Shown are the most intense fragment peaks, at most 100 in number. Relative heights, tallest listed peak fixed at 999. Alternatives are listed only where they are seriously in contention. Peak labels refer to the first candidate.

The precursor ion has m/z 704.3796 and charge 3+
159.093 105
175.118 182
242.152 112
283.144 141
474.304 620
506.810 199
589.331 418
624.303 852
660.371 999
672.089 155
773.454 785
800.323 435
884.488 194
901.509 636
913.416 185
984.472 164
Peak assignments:
  175.12 y1 +R
  474.30 y4 +SLV
  589.33 y5 +D
  660.37 y6 +A
  773.45 y7 +I
  901.51 y8 +Q
  884.49 y8-NH3
  242.15 internal IQ
Hits:
  IAPDLSEEELIQIADSLVR [90%]
PTMs: none
Elemental formula: C92H155N23O33
Precursor error: +0.6 ppm
Share of listed intensity explained: 64%
Order not shown by the fragments: I1-I11, S16-V18

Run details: Cleaved with trypsin. Data were collected with HCD fragmentation on Q Exactive HF.